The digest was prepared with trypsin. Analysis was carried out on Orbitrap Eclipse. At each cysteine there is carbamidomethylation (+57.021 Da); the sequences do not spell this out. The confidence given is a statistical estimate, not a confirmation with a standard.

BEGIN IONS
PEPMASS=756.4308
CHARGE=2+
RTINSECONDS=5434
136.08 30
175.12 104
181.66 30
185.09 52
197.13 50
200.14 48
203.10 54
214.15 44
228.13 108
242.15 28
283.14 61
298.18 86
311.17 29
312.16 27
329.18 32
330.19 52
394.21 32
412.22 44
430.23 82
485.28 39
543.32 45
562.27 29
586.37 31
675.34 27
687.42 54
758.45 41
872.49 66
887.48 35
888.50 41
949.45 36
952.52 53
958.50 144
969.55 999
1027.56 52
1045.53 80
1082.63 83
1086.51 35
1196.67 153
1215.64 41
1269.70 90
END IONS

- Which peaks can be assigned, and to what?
    175.12 y1
  185.09 b2-H2O
  200.14 int(IN-CO)
  203.10 b2
  214.15 int(QL-CO)
  228.13 int(IN)
  242.15 int(QL)
  283.14 int(PNA)
  298.18 b3-H2O
  311.17 int(TIN-H2O)
  329.18 int(TIN)
  412.22 b4-H2O
  430.23 b4
  485.28 y9 2+
  543.32 b5
  586.37 y5
  687.42 y6
  758.45 y7
  872.49 y8
  952.52 y9-NH3
  969.55 y9
  1082.63 y10
  1196.67 y11

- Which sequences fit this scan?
  TTINLPNATAQLVR (confidence 99%)